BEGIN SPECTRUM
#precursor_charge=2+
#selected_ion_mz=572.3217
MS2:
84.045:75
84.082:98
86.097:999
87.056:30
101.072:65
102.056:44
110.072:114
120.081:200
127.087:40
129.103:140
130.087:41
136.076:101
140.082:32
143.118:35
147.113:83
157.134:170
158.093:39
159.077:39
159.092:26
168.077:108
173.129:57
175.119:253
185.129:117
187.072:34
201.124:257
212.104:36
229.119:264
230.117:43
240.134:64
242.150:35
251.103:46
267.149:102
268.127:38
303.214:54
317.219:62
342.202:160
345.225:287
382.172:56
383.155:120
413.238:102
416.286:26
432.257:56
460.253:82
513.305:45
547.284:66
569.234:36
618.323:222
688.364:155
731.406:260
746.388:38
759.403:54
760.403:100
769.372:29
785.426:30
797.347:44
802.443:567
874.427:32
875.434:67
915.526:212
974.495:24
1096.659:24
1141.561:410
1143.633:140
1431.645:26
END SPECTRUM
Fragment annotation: 175.119 is y1 +R, 303.214 is y2 +K, 432.257 is y3 +E, 547.284 is y4 +D, 618.323 is y5 +A, 731.406 is y6 +L, 802.443 is y7 +A, 915.526 is y8 +I, 229.119 is b2 +DL, 342.202 is b3 +I, 413.238 is b4 +A, 158.093 is y1-NH3, 201.124 is a2, 1143.633 is precursor, 157.134 is internal IA-CO, 159.077 is internal AD-CO, 185.129 is internal IA, 187.072 is internal AD, 84.045 is immonium E-H2O, 84.082 is immonium K-NH3, 86.097 is immonium L/I, 102.056 is immonium E
Candidates, best first:
1. DLIALADEKR (0.99)
Chemical formula: C49H86N14O17
Calculated mass: 1142.6295 Da
Error: -0.6 ppm
Matched intensity: 57%
From protein: Oxidoreductase (HWQ14_16810, A0A7H8UKJ5)
Protein positions: 108-117
Observed mass: 1142.629 Da
Order not fixed by the main ion series: D1-L2

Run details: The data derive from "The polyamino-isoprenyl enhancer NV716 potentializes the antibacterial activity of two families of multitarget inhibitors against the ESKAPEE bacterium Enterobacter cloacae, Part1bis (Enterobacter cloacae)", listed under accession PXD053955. Taxonomy: Enterobacter cloacae. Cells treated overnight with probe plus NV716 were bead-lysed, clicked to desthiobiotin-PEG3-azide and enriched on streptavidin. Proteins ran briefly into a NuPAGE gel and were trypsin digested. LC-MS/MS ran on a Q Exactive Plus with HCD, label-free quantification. Digestion: trypsin. Acquired on Q Exactive Plus. Fragments with a clear isotope pattern were recalculated as singly charged ions.